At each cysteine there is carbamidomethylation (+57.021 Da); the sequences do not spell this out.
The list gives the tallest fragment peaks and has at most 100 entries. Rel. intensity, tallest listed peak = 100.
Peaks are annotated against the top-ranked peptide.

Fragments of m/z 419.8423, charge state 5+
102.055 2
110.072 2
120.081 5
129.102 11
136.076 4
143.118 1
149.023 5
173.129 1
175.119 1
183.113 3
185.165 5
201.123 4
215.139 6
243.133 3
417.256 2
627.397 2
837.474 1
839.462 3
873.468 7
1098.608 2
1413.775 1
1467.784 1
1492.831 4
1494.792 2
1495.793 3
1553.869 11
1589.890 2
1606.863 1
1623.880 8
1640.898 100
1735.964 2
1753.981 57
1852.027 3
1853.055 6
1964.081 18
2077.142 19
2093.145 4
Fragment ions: {"102.055": "immonium E", "173.129": "internal IS-CO", "175.119": "y1+", "183.113": "internal IS-H2O", "201.123": "internal IS", "215.139": "a2+", "243.133": "b2+", "873.468": "y7+", "1098.608": "y9+", "1553.869": "y13+", "1623.880": "y14-NH3+", "1640.898": "y14+", "1735.964": "y15-H2O+", "1753.981": "y15+", "1853.055": "y16+", "1964.081": "y17-H2O+"}
Candidates, best first:
#1 LEVISGERLPKPERGKMR: 0.90
Mods: none; Elemental formula: C90H159N29O26S; Calculated monoisotopic mass: 2094.1732 Da; Error: +0.9 ppm; Share of listed intensity explained: 74%; Cleavages seen: 7 of 17; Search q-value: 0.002; Taxon: Mus musculus

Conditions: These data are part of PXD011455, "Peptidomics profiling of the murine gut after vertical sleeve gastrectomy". The sample comes from Mus musculus. Experimental condition: extract: 80% acetonitrile supernatant, HLB solid phase extraction, reduced and alkylated peptides. Measurement was carried out with no protease digestion. Instrument: Q Exactive.